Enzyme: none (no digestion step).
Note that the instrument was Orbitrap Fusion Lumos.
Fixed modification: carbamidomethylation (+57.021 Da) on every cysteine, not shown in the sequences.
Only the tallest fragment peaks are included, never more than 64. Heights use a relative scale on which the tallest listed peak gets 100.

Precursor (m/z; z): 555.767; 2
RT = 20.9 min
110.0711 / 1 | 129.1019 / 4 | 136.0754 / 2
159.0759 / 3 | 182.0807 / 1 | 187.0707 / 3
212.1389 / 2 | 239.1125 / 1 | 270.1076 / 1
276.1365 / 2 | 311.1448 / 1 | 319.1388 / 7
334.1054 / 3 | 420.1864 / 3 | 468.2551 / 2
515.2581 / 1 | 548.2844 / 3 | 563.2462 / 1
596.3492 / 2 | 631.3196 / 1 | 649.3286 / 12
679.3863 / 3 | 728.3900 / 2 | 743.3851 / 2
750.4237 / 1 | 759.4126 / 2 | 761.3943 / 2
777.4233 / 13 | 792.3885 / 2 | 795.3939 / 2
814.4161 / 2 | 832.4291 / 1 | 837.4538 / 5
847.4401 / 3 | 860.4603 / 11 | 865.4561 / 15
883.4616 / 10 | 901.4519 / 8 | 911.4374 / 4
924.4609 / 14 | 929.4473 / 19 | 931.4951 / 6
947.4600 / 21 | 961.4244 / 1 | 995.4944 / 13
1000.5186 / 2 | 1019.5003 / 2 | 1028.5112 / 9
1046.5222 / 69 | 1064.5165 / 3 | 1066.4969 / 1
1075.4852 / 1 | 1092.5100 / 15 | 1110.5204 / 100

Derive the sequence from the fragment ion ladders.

For the precursor at m/z 555.767 in charge state 2+, the neutral mass is 1109.519 Da.

Take water plus a proton (19.018) as the start and read the y series from the C-terminus:
y1 182.0807: +163.0629 = Y
y2 319.1388: +137.0581 = H
y3 420.1864: +101.0476 = T
y4 548.2844: +128.0980 = K
y5 649.3286: +101.0442 = T
y6 777.4233: +128.0947 = K
y7 924.4609: +147.0376 = M(+15.99)
y8 995.4944: +71.0335 = A
Subtract the last y ion from the whole peptide (MH+): 115.03 = D

b series, read from the N-terminus, starting from a proton (1.007):
b? 187.0707: +186.0634 = possibly W, or A + D, or E + G (order not shown)
b? 334.1054: +147.0347 = M(+15.99)
b? 563.2462: +229.1408 = possibly K + T (order not shown)
b? 792.3885: +229.1423 = possibly K + T (order not shown)
b? 929.4473: +137.0588 = H
What remains between the final b ion and the whole peptide (MH+, less water)? 163.07 = Y

We match the spectrum to DAM[Oxidation]KTKTHY, calculated mass 1109.518 Da.

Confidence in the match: very high
Peaks accounted for:
1110.5204	precursor
929.4473	b8
924.4609	y7
777.4233	y6
995.4944	y8
649.3286	y5
860.4603	y7-CH4SO
901.4519	a8
319.1388	y2
931.4951	y8-CH4SO
911.4374	b8-H2O
334.1054	b3
420.1864	y3
187.0707	b2
159.0759	a2
548.2844	y4
468.2551	internal-TKTH
792.3885	b7
728.3900	b7-CH4SO
759.4126	y6-H2O
136.0754	immonium Y
110.0711	immonium H
631.3196	y5-H2O
182.0807	y1
270.1076	b3-CH4SO
563.2462	b5